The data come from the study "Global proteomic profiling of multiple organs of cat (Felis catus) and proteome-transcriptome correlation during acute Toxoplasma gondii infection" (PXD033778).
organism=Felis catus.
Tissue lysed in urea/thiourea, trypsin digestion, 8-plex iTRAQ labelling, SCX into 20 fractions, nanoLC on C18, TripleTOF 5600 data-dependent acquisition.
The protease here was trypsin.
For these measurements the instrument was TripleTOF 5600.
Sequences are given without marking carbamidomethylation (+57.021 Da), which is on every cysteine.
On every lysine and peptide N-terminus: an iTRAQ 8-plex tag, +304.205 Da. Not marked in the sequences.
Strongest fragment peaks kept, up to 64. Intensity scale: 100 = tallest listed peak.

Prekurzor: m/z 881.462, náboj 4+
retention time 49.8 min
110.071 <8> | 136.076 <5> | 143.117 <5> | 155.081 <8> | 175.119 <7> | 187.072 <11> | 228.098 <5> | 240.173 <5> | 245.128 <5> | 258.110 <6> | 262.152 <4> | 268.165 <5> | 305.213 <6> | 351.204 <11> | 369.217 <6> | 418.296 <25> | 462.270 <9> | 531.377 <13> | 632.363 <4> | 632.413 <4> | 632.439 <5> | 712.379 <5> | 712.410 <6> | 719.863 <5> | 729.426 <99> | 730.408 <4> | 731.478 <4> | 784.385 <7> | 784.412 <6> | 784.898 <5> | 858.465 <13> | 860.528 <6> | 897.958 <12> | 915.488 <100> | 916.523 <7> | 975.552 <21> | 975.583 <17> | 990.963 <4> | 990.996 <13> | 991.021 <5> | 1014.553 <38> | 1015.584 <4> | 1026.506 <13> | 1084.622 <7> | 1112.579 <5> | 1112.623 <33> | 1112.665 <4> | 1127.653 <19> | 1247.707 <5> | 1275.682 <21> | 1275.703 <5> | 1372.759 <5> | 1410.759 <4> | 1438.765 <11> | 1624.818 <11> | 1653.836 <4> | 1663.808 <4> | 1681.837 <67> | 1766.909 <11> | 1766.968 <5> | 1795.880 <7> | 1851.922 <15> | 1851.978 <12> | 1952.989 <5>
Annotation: y9 = 915.488, y7 = 729.426, b12 = 1681.837, y10 = 1014.553, b7 = 1112.623, b1 = 418.296, b6 = 975.552, b8 = 1275.682, y11 = 1127.653, b14 = 1851.922, y8 = 858.465, b2 = 531.377, b15++ = 990.996, b16++ = 1026.506, b13++ = 897.958, int EG = 187.072, b11 = 1624.818, b9 = 1438.765, y4 = 462.270, immonium H = 110.071, int PG = 155.081, y1 = 175.119, intact tag = 305.213, y7-NH3 = 712.410, b5 = 860.528, b10++ = 784.412, int GEA = 258.110, int PGI = 268.165, y14 = 1372.759, y2-NH3 = 245.128, b3 = 632.439, immonium Y = 136.076, y2 = 262.152, a9 = 1410.759, a12 = 1653.836, b12-H2O = 1663.808, y6 = 632.363
Top hit: ILTVEDHYYEGGIGEAVSSALVGEPGITVSR (very strong)
PTMs: only the fixed ones; Calculated mass: 3521.8196 Da; Matched intensity: 79%; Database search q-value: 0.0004; Protein match: Transketolase (TKT, A0ABI7YVR3); Location: 619-649; Precursor neutral mass: 3521.819 Da